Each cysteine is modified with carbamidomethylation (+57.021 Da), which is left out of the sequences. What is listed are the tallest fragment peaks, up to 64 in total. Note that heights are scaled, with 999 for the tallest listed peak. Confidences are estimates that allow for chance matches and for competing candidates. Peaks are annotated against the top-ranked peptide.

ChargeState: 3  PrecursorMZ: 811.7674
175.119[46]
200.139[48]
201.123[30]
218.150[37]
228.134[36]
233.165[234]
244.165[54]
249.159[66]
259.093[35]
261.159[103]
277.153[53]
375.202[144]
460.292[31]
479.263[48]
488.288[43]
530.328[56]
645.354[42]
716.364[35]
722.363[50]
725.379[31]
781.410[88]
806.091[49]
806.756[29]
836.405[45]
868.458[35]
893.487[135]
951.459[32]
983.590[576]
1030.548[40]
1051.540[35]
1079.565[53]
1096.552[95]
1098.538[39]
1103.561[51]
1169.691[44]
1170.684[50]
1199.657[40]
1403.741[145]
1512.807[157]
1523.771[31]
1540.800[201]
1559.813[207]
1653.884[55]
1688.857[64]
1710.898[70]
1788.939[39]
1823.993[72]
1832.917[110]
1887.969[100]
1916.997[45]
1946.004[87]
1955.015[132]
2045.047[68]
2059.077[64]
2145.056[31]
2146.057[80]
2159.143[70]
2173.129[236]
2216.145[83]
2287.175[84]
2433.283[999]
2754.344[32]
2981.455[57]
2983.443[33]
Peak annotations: 2433.283 = p | 2173.129 = y20 | 233.165 = a2 | 1540.800 = b14 | 1512.807 = a14 | 1403.741 = b13 | 375.202 = b3 | 893.487 = y8 | 1955.015 = b18 | 1832.917 = y17 | 261.159 = b2 | 1946.004 = y18 | 2287.175 = b21 | 2216.145 = b20 | 1823.993 = b17 | 1710.898 = b16 | 2059.077 = y19 | 1653.884 = b15 | 806.091 = p-NH3^3+ | 200.139 = y2-H2O | 479.263 = y4 | 488.288 = b4 | 1199.657 = b11 | 1030.548 = y9 | 218.150 = y2 | 460.292 = a4 | 1523.771 = b14-NH3 | 201.123 = y2-NH3
Candidate: FLNLIGRDGVNFGHLGLMFNAK, probability 99%
Modified residues: none
Monoisotopic mass: 2432.2787 Da
Precursor mass error: +0.7 ppm
Matched intensity: 58%
Protein's organism: Nematostella vectensis

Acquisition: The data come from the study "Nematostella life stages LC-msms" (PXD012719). The sample comes from Nematostella vectensis. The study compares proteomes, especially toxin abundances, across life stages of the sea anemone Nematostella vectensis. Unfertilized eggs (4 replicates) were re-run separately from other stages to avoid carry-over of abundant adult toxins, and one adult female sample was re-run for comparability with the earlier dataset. Enzyme used for proteolysis: trypsin. The mass spectrometer was Q Exactive. Fragment m/z values are singly charged equivalents where a charge could be assigned, and as recorded otherwise.